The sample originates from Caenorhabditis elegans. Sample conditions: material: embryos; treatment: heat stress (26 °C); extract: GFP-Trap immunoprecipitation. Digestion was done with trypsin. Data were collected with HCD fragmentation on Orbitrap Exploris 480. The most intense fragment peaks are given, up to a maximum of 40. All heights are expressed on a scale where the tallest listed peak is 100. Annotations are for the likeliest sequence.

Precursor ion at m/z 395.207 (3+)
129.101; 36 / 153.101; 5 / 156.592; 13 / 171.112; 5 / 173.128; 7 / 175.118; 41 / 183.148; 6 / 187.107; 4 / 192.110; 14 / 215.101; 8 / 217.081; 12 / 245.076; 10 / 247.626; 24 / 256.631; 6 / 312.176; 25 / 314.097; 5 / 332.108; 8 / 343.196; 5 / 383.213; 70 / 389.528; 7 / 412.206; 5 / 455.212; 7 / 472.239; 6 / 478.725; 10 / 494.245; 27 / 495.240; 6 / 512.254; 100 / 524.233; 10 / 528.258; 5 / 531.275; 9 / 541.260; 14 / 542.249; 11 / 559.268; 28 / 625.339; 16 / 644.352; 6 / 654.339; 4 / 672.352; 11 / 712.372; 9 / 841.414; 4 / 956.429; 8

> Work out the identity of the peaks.
175.12 (y1), 312.18 (y2), 156.59 (y2(2+)), 383.21 (y3), 192.11 (y3(2+)), 512.25 (y4), 256.63 (y4(2+)), 625.34 (y5), 712.37 (y6), 841.41 (y7), 956.43 (y8), 478.73 (y8(2+)), 528.26 (y9(2+)), 343.20 (b3), 472.24 (b4), 559.27 (b5), 672.35 (b6), 494.25 (y4-18), 247.63 (y4-18(2+)), 412.21 (y7-18(2+)), 455.21 (b4-17), 541.26 (b5-18), 542.25 (b5-17), 654.34 (b6-18), 531.28 (a5), 389.53 (prec-17(3+)), 187.11 (internal VD-28), 215.10 (internal VD), 217.08 (internal ES), 245.08 (internal DE), 314.10 (internal DES-18), 332.11 (internal DES)

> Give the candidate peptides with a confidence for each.
KVDESIEAHR
P(correct): 0.99